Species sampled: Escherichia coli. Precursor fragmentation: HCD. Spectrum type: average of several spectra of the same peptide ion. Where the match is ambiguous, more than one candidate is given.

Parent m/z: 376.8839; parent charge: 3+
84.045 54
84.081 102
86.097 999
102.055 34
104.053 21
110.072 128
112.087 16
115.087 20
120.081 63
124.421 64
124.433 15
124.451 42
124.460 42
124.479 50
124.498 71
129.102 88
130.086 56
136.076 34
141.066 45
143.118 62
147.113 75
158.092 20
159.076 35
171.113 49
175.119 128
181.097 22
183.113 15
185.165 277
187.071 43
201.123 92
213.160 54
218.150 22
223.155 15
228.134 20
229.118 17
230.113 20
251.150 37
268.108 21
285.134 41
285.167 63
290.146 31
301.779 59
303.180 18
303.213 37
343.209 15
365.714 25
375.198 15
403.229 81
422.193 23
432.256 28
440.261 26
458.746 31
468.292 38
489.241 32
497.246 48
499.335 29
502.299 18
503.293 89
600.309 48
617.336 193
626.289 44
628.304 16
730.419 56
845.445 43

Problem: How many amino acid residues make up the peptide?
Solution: Number of residues: 10.

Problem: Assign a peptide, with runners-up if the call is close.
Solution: LVADINAERK (99%)

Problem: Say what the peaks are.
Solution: 84.045 -> E-H2O immonium, 84.081 -> K-NH3 immonium, 86.097 -> L/I immonium, 102.055 -> E immonium, 112.087 -> R-NH3 immonium, 129.102 -> y(1)-H2O, 130.086 -> y(1)-NH3, 143.118 -> internal-VA-CO, 147.113 -> y(1), 159.076 -> internal-AD-CO, 171.113 -> internal-VA, 185.165 -> a(2), 187.071 -> internal-AD, 201.123 -> internal-DI-CO, 213.160 -> b(2), 228.134 -> internal-IN, 229.118 -> internal-DI, 303.213 -> y(2), 365.714 -> y(6)^2, 432.256 -> y(3), 458.746 -> y(8)^2, 503.293 -> y(4), 600.309 -> y(5)-NH3, 617.336 -> y(5), 730.419 -> y(6), 845.445 -> y(7)